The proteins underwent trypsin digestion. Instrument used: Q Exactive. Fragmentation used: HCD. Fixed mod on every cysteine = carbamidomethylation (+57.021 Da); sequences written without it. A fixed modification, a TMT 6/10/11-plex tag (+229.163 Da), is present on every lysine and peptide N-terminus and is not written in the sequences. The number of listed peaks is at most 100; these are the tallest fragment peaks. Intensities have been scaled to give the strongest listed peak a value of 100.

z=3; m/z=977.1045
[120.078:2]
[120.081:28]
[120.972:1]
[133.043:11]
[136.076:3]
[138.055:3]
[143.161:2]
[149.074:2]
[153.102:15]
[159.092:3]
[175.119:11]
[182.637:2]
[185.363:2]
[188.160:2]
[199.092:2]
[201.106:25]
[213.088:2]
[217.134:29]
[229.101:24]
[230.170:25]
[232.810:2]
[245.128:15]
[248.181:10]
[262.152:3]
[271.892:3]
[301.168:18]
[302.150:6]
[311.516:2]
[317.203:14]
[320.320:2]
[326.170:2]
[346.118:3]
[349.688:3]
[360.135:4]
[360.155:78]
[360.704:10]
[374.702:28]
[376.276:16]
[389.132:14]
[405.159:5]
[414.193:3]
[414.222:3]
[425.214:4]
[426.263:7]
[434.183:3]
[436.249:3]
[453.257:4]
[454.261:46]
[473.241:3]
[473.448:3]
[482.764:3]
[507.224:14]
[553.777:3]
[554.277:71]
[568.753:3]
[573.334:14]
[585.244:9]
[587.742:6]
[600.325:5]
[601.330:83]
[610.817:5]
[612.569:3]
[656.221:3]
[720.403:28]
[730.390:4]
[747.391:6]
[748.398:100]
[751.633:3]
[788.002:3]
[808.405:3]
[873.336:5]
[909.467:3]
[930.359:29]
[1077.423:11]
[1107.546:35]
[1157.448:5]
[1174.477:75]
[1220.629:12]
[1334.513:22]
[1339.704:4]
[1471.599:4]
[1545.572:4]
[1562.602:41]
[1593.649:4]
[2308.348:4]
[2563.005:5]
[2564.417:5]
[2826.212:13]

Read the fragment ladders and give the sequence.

The precursor at m/z 977.1045, charge 3+, has a neutral mass of 2928.292 Da.

The y series goes from the C-terminus, and its starting value is water plus a proton (19.018):
y1 175.119: +156.101 = R
y2 262.152: +87.033 = S
y3 425.214: +163.062 = Y
y4 585.244: +160.030 = C(+57.02)
y6 873.336: +288.092 = a gap that fits C(+57.02) + Q (order open)
y7 930.359: +57.023 = G
y8 1077.423: +147.064 = F
y9 1174.477: +97.054 = P
y10 1334.513: +160.036 = C(+57.02)
y12 1562.602: +228.089 = a gap that fits M + P, or N + N (order open)
Final y -> MH+: 1366.70 = a gap of unknown composition

b ladder (N-terminus first), start = proton (1.007):
b1 317.203: +316.196 = S with the terminal +229.16
b2 454.261: +137.058 = H
b3 601.330: +147.069 = F
b4 748.398: +147.068 = F
b? 1107.546: +359.148 = a gap of unknown composition
b? 1220.629: +113.083 = L/I

Given the precursor mass, the b ion at 1220.629 and the y ion at 1562.602 break bonds that are 147.08 apart: F

That gives SHFF[gap 359.148]LF[gap 228.089]CPFG[gap 288.092]CYSR; these steps do not settle the rest. Each L may be isoleucine.

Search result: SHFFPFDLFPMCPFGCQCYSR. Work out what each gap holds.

359.148 = PFD (calculated 359.148)
228.089 = PM (calculated 228.093)
288.092 = C[Carbamidomethyl]Q (calculated 288.089)
Peptide mass: 2928.285 Da (calculated).

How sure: very strong, 99%
Annotated peaks: y1 at 175.119, y2 at 262.152, y3 at 425.214, y4 at 585.244, y6 at 873.336, y7 at 930.359, y8 at 1077.423, y9 at 1174.477, y9^2 at 587.742, y10 at 1334.513, y12 at 1562.602, b1 at 317.203, b2 at 454.261, b3 at 601.330, b3^2 at 301.168, b4 at 748.398, b4^2 at 374.702, b7 at 1107.546, b7^2 at 554.277, b8 at 1220.629, b8^2 at 610.817, y9-NH3 at 1157.448, y12-NH3 at 1545.572, b2-H2O at 436.249, b4-H2O at 730.390, b5-H2O^2 at 414.222, a2 at 426.263, a3 at 573.334, a4 at 720.403, internal PM-CO at 201.106, internal FP-CO at 217.134, internal PM at 229.101, internal FP at 245.128, internal PFG at 302.150, internal GCQ at 346.118, internal PFD at 360.155, internal PMC at 389.132, internal CPF at 405.159, internal PFDL at 473.241, internal FPFD at 507.224, imm F at 120.081, imm C(cam) at 133.043, imm Y at 136.076, cleaved tag at 230.170